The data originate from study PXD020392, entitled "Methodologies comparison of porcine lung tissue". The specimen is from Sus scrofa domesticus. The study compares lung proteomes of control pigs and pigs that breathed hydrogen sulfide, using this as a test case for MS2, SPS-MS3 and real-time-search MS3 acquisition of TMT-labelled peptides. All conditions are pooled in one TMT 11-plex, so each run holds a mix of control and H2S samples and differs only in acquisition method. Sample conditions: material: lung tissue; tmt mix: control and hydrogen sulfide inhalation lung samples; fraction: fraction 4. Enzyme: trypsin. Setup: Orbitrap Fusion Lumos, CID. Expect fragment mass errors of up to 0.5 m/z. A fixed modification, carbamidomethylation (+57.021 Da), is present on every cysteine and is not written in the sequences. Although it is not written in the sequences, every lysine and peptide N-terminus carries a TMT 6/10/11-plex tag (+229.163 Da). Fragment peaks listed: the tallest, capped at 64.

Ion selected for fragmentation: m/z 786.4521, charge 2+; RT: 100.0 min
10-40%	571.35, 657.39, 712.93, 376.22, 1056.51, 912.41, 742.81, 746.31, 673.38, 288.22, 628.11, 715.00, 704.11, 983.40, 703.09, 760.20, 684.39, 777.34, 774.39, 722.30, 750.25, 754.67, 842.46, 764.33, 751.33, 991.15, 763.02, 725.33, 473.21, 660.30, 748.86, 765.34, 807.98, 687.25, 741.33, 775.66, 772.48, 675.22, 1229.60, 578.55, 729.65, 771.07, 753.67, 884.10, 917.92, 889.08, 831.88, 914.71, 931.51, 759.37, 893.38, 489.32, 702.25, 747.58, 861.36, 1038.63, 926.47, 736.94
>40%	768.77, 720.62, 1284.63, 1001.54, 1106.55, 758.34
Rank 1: LLDLVEAWDLR
Chance of being right: 98%
Mods: only the fixed ones | Calculated mass: 1570.8922 Da | Backbone bonds with an ion: 5 of 10 | Observed mass: 1570.890 Da
What each peak is: b(9) 1284.63 | y(8) 1001.54 | b(3) 571.35 | b(6) 912.41 | y(2) 288.22 | b(7) or y(8)-H2O 983.40 | b(4) 684.39 | precursor-H2O²⁺ 777.34 | y(5) 660.30 | y(10) 1229.60